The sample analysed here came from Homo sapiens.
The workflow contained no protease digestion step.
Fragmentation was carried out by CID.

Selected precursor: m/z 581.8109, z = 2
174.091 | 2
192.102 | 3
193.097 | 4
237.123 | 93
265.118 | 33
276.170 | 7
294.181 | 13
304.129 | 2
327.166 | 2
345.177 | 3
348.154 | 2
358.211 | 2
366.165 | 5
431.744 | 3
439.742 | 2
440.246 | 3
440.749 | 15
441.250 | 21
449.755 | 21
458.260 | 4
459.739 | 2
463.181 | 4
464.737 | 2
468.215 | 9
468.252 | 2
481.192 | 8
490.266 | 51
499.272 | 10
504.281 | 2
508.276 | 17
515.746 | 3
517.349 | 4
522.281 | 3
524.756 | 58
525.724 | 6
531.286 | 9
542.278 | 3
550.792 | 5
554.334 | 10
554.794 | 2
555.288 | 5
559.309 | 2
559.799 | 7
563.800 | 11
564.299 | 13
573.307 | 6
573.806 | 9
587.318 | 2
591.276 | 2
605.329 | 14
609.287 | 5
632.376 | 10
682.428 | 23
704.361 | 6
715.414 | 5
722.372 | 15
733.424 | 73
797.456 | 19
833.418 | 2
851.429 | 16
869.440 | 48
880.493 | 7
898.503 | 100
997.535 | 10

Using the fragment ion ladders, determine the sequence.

The precursor ion (m/z 581.8109, charge 2+) has a neutral mass of 1161.607 Da.

The y series goes from the C-terminus, and its starting value is water plus a proton (19.018):
y2 294.181: +275.163 = tentatively F + K, order unknown
y3 441.250: +147.069 = F
y4 554.334: +113.084 = L/I
y5 682.428: +128.094 = K
y6 797.456: +115.028 = D
y7 898.503: +101.047 = T
The last y ion falls 264.11 short of MH+, which corresponds to tentatively T + Y, order unknown

b series from the N-terminal end, starting value H+ (1.007):
b2 265.118: +264.111 = tentatively T + Y, order unknown
b3 366.165: +101.047 = T
b4 481.192: +115.027 = D
b5 609.287: +128.095 = K
b6 722.372: +113.085 = L/I
b7 869.440: +147.068 = F
b8 997.535: +128.095 = K
Remainder from the last b ion to MH+ minus water: 147.07 = F

From these steps alone: {264.111}TDKLFKF. Read L as L or I.

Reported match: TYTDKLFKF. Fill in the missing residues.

264.111: TY, 264.111 by calculation
The whole peptide comes to 1161.607 Da, against 1161.607 measured.

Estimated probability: 0.99
Matched peaks: a2 = 237.123, b2 = 265.118, y2-H2O = 276.170, y2 = 294.181, int(TDK-H2O) = 327.166, int(TDK) = 345.177, b3-H2O = 348.154, b3 = 366.165, y7-H2O++ = 440.749, y3 = 441.250, y7++ = 449.755, int(TDKL) = 458.260, b4-H2O = 463.181, b4 = 481.192, b8-H2O++ = 490.266, b8++ = 499.272, int(DKLF) = 504.281, int(KLFK) = 517.349, y8-H2O++ = 522.281, y8++ = 531.286, y4 = 554.334, b5-H2O = 591.276, b5 = 609.287, y5 = 682.428, b6-H2O = 704.361, b6 = 722.372, y6 = 797.456, b7-H2O = 851.429, b7 = 869.440, y7-H2O = 880.493, y7 = 898.503, b8 = 997.535